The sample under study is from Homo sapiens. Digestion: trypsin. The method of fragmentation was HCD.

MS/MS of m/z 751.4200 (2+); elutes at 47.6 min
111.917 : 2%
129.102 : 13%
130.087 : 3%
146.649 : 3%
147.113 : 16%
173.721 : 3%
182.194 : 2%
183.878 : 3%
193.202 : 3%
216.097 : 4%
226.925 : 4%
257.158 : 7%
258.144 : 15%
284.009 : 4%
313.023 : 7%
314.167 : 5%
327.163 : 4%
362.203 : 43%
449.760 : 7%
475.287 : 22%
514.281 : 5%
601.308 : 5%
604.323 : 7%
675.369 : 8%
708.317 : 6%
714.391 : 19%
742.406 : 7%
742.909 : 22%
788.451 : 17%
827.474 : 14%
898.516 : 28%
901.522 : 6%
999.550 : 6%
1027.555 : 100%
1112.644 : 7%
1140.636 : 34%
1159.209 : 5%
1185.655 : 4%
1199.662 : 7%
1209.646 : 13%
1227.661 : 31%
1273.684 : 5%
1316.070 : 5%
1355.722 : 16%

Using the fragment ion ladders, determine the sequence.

The precursor ion at m/z 751.4200 carries charge 2+, so its neutral mass is 1500.825 Da.

y-ion ladder, read starting at the C-terminus, from H2O plus a proton (19.018):
y1 147.113: +128.095 = K
y3 362.203: +215.090 = possibly N + T, or Q + S
y4 475.287: +113.084 = L/I
y5 604.323: +129.036 = E
y6 675.369: +71.046 = A
y7 788.451: +113.082 = L/I
Mass difference, last y ion to MH+: 713.38 = an unread stretch

b series from the N-terminal end, starting value H+ (1.007):
b 601.308: +600.301 = an unread stretch
b 714.391: +113.083 = L/I
b 827.474: +113.083 = L/I
b 898.516: +71.042 = A
b 1027.555: +129.039 = E
b 1140.636: +113.081 = L/I
b 1227.661: +87.025 = S
b 1355.722: +128.061 = Q
Difference between MH+ less water and the last b ion: 128.10 = K

That gives [600.301 Da]LLAELSQK; these steps do not settle the rest. Leu and Ile weigh the same, so both are written L.

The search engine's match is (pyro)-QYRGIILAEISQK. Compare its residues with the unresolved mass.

- (pyro)-QYRGI: calculated 600.302, observed 600.301
Its calculated mass is 1500.830 Da, and the precursor gives 1500.825.

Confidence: confident, 99%
Explained peaks: 129.102 is y1-H2O, 130.087 is y1-NH3, 147.113 is y1, 216.097 is SQ internal, 257.158 is y2-H2O, 258.144 is y2-NH3, 362.203 is y3, 449.760 is b8(2+), 475.287 is y4, 514.281 is b9(2+), 601.308 is b5, 604.323 is y5, 675.369 is y6, 714.391 is b6, 742.909 is precursor-NH3(2+), 788.451 is y7, 827.474 is b7, 898.516 is b8, 1027.555 is b9, 1112.644 is a10, 1140.636 is b10, 1209.646 is b11-H2O, 1227.661 is b11, 1355.722 is b12